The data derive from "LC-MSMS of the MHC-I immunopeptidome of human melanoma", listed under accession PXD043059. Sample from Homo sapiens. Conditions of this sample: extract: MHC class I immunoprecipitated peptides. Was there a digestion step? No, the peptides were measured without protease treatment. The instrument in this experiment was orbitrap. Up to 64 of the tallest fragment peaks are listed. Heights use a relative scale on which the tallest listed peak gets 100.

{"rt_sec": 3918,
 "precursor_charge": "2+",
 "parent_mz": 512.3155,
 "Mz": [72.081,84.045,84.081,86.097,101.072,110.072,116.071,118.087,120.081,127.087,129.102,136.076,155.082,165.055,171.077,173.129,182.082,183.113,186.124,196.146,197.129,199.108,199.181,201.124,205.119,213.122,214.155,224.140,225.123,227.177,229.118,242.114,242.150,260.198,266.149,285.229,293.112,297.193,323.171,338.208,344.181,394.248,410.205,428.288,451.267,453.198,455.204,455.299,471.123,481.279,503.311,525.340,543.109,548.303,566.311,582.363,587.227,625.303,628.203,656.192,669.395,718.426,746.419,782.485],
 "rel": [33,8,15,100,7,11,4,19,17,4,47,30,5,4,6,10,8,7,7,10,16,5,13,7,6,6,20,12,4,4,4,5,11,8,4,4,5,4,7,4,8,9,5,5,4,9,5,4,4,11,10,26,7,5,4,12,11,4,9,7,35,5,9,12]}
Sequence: QLISGPPAKL, secure, 99%
PTMs: none; Elemental formula: C47H82N12O13; Calculated monoisotopic mass: 1022.6124 Da; Mass error: +3.9 ppm; Matched intensity: 47%; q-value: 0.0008; Order taken from the database: Q1-L2, P7-A8, K9-L10
Peak identities: 260.20 [y2], 428.29 [y4], 525.34 [y5], 582.36 [y6], 669.40 [y7], 782.49 [y8], 242.15 [b2], 224.14 [b2-18], 225.12 [b2-17], 338.21 [b3-17], 481.28 [b5-18], 746.42 [b8-18], 101.07 [a1], 214.16 [a2], 503.31 [precursor-18^2], 242.11 [int SGP], 266.15 [int PPA], 297.19 [int PAK], 323.17 [int GPPA], 394.25 [int PPAK], 84.05 [imm Q-17], 84.08 [imm K-17], 86.10 [imm L/I]